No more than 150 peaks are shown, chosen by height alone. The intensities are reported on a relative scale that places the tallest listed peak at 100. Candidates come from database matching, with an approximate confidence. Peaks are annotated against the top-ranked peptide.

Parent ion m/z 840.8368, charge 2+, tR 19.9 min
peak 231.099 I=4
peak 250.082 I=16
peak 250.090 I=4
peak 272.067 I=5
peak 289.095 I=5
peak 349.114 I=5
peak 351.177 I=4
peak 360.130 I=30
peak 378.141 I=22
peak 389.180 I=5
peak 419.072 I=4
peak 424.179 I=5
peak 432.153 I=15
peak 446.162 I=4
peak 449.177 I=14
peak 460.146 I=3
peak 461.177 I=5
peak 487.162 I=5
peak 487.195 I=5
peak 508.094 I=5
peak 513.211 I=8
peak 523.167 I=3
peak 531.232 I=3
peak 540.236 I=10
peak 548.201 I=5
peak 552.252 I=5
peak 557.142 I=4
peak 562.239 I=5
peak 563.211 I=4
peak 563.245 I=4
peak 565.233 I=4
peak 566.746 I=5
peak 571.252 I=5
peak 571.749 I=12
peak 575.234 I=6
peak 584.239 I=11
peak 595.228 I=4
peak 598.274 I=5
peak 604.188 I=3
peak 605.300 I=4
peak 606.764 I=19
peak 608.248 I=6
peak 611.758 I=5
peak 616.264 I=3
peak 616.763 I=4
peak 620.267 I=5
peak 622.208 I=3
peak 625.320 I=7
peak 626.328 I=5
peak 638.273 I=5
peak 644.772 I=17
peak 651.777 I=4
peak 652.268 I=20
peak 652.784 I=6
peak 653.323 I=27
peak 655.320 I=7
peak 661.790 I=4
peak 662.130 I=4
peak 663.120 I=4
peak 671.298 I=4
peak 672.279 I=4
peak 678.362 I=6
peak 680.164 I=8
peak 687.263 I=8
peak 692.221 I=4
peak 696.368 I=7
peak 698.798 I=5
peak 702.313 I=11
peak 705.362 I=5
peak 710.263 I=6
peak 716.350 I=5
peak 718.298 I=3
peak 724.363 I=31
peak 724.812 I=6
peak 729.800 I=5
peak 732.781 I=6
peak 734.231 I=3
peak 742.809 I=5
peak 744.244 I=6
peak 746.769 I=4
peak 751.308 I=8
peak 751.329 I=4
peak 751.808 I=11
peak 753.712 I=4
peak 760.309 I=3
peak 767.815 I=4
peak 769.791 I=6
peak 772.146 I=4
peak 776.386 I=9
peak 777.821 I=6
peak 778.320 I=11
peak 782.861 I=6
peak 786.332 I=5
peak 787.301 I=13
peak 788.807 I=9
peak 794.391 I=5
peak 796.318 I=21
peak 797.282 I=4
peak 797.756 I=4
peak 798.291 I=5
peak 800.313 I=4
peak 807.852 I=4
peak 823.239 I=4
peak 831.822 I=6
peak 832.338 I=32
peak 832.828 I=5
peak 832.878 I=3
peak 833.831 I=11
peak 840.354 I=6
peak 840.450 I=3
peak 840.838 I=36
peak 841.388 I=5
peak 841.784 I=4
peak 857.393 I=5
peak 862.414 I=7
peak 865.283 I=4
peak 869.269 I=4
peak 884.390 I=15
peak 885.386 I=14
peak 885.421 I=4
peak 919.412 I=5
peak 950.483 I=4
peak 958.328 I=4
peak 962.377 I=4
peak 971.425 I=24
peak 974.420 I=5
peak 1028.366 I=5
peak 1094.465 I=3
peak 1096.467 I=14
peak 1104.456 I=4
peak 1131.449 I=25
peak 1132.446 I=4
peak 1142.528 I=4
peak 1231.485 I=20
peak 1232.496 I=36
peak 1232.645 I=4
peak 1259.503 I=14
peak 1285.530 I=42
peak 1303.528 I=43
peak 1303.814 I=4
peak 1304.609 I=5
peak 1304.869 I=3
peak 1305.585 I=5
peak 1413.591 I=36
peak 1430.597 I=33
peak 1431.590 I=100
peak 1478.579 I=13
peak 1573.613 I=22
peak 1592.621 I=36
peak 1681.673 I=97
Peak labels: 250.082 is y2 +C[Carbamidomethyl]A; 378.141 is y3 +Q; 449.177 is y4 +A; 710.263 is y6 +C[Carbamidomethyl]T; 797.282 is y7 +S; 1028.366 is y9 +AC[Carbamidomethyl]; 1478.579 is y13; 540.236 is b5; 653.323 is b6 +L; 724.363 is b7 +A; 884.390 is b8 +C[Carbamidomethyl]; 971.425 is b9 +S; 1131.449 is b10 +C[Carbamidomethyl]; 1232.496 is b11 +T; 616.763 is b11 2+; 1303.528 is b12 +A; 652.268 is b12 2+; 1431.590 is b13 +Q; 796.318 is b14 2+ +C[Carbamidomethyl]; 360.130 is y3-H2O; 432.153 is y4-NH3; 1285.530 is b12-H2O; 1413.591 is b13-H2O; 1573.613 is b14-H2O; 787.301 is b14-H2O 2+; 696.368 is a7; 831.822 is precursor-H2O 2+; 832.338 is precursor-NH3 2+; 840.838 is precursor 2+; 289.095 is int. QC[Carbamidomethyl]; 349.114 is int. SC[Carbamidomethyl]T; 461.177 is int. C[Carbamidomethyl]TAQ; 885.386 is b8 iso1; 1132.446 is b10 iso1
Candidate sequences:
  TTEAHLAC[Carbamidomethyl]SC[Carbamidomethyl]TAQC[Carbamidomethyl]A 99%
Molecular formula: C64H105N21O26S3
Theoretical neutral mass: 1679.6702 Da
Error: -6.6 ppm
Matched intensity: 47%
Protein match: Vitellogenin-1-like (LOC116055247, A0A8D0DBR7)
Position in protein: 1669-1683
Stretches of unproven order: E3-H5

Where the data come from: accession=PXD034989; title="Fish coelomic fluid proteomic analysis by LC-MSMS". Protease used: trypsin. MS/MS acquired on timsTOF Pro.